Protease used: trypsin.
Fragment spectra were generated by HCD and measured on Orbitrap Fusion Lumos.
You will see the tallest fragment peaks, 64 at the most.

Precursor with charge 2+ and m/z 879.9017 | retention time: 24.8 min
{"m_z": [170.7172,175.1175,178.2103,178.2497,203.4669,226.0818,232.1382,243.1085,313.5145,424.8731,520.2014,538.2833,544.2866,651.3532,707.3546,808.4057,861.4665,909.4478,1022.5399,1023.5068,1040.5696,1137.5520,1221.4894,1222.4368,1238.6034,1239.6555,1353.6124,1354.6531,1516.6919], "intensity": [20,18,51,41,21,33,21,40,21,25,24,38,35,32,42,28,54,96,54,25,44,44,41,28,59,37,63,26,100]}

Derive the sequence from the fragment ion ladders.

In neutral form, the 2+ precursor at m/z 879.9017 has a mass of 1757.789 Da.

y ions, from the C-terminus, starting at water plus a proton (19.018):
y1 175.1175: +156.0997 = R
y2 232.1382: +57.0207 = G
y? 544.2866: +312.1484 = a gap of unknown composition
y? 707.3546: +163.0680 = Y
y? 808.4057: +101.0511 = T
y? 909.4478: +101.0421 = T
y? 1022.5399: +113.0921 = L/I
y? 1137.5520: +115.0121 = D
y? 1238.6034: +101.0514 = T
y? 1353.6124: +115.0090 = D
y? 1516.6919: +163.0795 = Y
End of the y ladder to MH+: 242.10 = possibly N + Q (order not shown)

Reading, N- to C-terminus: {242.10}YDTDLTTY{312.1484}GR (unresolved stretches are given as masses). L = Leu or Ile.

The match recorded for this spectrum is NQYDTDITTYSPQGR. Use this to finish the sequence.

- NQ: calculated 242.102, observed 242.10
- SPQ: calculated 312.143, observed 312.1484
Total: 1757.786 Da calculated, 1757.789 Da from the precursor.

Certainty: firm
Matched peaks: 175.1175 [y1 +R]; 232.1382 [y2 +G]; 544.2866 [y5 +SPQ]; 707.3546 [y6 +Y]; 808.4057 [y7 +T]; 909.4478 [y8 +T]; 1022.5399 [y9 +I]; 1137.5520 [y10 +D]; 1238.6034 [y11 +T]; 1353.6124 [y12 +D]; 1516.6919 [y13 +Y]; 243.1085 [b2 +NQ]; 226.0818 [b2-NH3]